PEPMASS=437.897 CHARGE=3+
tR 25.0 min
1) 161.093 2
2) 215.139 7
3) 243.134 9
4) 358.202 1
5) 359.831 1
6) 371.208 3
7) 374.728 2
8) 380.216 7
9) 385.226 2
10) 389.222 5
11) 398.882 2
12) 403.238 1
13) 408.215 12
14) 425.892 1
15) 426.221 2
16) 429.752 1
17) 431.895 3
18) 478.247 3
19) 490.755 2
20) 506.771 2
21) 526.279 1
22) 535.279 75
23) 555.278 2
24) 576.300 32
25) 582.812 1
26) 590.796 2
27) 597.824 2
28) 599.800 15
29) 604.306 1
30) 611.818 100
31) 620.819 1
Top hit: LEGGGERRGAPAAA (prob. 90%)
Theoretical neutral mass: 1310.6691 Da
Matched intensity: 82%
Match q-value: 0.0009
From protein: Histone H1.10 (H1-10, Q92522)
Residues: 121-134
Protein's organism: Homo sapiens
Residues the ladder does not order: G4-E6, R7-A12
Annotation: 611.818 -> b13^2 | 535.279 -> y12^2 | 576.300 -> b12^2 | 599.800 -> y13^2 | 243.134 -> b2 | 215.139 -> a2 | 431.895 -> precursor-H2O^3 | 590.796 -> y13-H2O^2 | 385.226 -> y8^2 | 161.093 -> y2 | 506.771 -> y11^2 | 526.279 -> y12-H2O^2

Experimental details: Species sampled: Homo sapiens. Digestion: none; peptides measured without protease treatment. Fragmentation: CID.